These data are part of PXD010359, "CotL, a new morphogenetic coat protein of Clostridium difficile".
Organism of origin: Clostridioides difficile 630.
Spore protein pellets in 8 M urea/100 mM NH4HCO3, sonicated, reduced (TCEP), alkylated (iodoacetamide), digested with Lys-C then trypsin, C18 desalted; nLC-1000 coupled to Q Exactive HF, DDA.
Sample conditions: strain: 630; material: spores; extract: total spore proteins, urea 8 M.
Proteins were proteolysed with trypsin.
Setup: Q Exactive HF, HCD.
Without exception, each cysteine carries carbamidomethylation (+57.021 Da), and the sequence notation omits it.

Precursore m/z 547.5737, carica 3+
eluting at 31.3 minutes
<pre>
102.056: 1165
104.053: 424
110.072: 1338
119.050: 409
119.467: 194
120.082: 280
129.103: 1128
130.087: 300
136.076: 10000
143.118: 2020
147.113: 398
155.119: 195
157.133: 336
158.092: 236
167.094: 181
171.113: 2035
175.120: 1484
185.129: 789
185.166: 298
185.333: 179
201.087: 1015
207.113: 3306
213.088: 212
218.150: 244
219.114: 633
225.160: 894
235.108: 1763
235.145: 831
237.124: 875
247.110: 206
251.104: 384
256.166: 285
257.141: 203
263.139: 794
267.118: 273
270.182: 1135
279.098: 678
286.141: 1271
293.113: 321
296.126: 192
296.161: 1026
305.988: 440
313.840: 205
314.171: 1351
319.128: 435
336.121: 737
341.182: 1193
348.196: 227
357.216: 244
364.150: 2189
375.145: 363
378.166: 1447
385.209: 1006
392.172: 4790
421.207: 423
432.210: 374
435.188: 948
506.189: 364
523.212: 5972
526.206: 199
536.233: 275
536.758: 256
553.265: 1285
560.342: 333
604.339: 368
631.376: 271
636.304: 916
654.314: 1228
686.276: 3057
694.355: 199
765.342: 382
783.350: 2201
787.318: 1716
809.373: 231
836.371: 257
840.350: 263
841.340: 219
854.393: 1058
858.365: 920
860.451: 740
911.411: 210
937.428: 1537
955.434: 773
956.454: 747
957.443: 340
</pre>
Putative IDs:
1. [+26.0157]-KGEPDTEATYMGCR (confidence 80%)
Observed mass: 1639.699 Da
Peaks accounted for: 136.076: immonium Y | 523.212: y4 | 392.172: y3 | 686.276: y5 | 783.350: b7 | 787.318: y6 | 937.428: b9-H2O | 175.120: y1 | 553.265: b5 | 654.314: b6 | 341.182: b3 | 102.056: immonium E | 854.393: b8 | 201.087: EA internal | 858.365: y7 | 636.304: b6-H2O | 955.434: b9 | 104.053: immonium M | 421.207: b4-NH3 | 765.342: b7-H2O | 506.189: y4-NH3 | 375.145: y3-NH3 | 536.233: b5-NH3 | 840.350: y7-H2O | 836.371: b8-H2O | 158.092: y1-NH3 | 841.340: y7-NH3 | 213.088: PD internal | 155.119: b1